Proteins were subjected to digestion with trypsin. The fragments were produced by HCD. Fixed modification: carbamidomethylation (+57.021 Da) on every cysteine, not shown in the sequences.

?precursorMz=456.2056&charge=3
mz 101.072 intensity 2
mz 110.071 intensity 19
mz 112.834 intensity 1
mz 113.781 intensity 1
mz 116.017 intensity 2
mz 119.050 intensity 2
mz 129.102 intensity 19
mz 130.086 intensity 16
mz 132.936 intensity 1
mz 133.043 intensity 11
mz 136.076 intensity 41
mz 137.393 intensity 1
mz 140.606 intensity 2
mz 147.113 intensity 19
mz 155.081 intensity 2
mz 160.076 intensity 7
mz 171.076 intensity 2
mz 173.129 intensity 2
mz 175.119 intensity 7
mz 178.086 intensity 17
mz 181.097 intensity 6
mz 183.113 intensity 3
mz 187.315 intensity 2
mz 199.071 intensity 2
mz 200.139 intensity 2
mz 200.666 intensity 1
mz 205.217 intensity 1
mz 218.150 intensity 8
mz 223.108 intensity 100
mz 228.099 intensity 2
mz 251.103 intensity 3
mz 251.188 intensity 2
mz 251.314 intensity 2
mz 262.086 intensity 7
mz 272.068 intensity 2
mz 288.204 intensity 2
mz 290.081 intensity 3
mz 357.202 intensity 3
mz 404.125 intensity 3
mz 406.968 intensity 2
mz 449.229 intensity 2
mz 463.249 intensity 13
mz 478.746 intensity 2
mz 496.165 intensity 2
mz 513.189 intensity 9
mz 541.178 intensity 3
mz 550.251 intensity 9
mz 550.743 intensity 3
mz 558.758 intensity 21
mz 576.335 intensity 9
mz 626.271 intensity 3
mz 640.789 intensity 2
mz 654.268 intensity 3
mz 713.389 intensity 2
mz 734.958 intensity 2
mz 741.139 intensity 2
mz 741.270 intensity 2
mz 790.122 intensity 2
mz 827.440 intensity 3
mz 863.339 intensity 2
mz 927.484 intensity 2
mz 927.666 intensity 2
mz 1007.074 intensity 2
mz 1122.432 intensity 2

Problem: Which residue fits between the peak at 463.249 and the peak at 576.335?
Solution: Between the peaks lies a gap of 113.086, matching leucine or isoleucine (L/I), for which the residue mass is 113.084.

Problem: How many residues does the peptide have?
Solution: Residues: 12.

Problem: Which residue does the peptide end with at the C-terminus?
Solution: K (lysine).

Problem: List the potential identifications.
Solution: SYCENHLGSTAK [0.99]

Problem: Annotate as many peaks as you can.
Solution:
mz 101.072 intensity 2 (?)
mz 110.071 intensity 19 (immonium H)
mz 112.834 intensity 1 (?)
mz 113.781 intensity 1 (?)
mz 116.017 intensity 2 (?)
mz 119.050 intensity 2 (?)
mz 129.102 intensity 19 (y1-H2O)
mz 130.086 intensity 16 (y1-NH3)
mz 132.936 intensity 1 (?)
mz 133.043 intensity 11 (immonium C(cam))
mz 136.076 intensity 41 (immonium Y)
mz 137.393 intensity 1 (?)
mz 140.606 intensity 2 (?)
mz 147.113 intensity 19 (y1)
mz 155.081 intensity 2 (?)
mz 160.076 intensity 7 (?)
mz 171.076 intensity 2 (?)
mz 173.129 intensity 2 (?)
mz 175.119 intensity 7 (?)
mz 178.086 intensity 17 (?)
mz 181.097 intensity 6 (?)
mz 183.113 intensity 3 (?)
mz 187.315 intensity 2 (?)
mz 199.071 intensity 2 (?)
mz 200.139 intensity 2 (y2-H2O)
mz 200.666 intensity 1 (?)
mz 205.217 intensity 1 (?)
mz 218.150 intensity 8 (y2)
mz 223.108 intensity 100 (a2)
mz 228.099 intensity 2 (?)
mz 251.103 intensity 3 (b2)
mz 251.188 intensity 2 (?)
mz 251.314 intensity 2 (?)
mz 262.086 intensity 7 (internal-CE-CO)
mz 272.068 intensity 2 (internal-CE-H2O)
mz 288.204 intensity 2 (?)
mz 290.081 intensity 3 (internal-CE)
mz 357.202 intensity 3 (y7 2+)
mz 404.125 intensity 3 (internal-CEN)
mz 406.968 intensity 2 (?)
mz 449.229 intensity 2 (?)
mz 463.249 intensity 13 (y5)
mz 478.746 intensity 2 (y9 2+)
mz 496.165 intensity 2 (?)
mz 513.189 intensity 9 (?)
mz 541.178 intensity 3 (?)
mz 550.251 intensity 9 (y10-NH3 2+)
mz 550.743 intensity 3 (?)
mz 558.758 intensity 21 (y10 2+)
mz 576.335 intensity 9 (y6)
mz 626.271 intensity 3 (?)
mz 640.789 intensity 2 (?)
mz 654.268 intensity 3 (?)
mz 713.389 intensity 2 (y7)
mz 734.958 intensity 2 (?)
mz 741.139 intensity 2 (?)
mz 741.270 intensity 2 (?)
mz 790.122 intensity 2 (?)
mz 827.440 intensity 3 (y8)
mz 863.339 intensity 2 (?)
mz 927.484 intensity 2 (?)
mz 927.666 intensity 2 (?)
mz 1007.074 intensity 2 (?)
mz 1122.432 intensity 2 (?)

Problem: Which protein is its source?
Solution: Origin recognition complex subunit 3 (ORC3, Q9UBD5), residues 481 to 492.

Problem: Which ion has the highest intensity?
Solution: m/z: 223.108 | Ion: a2 | Description: the first 2 residues (SY), charge 1+, minus CO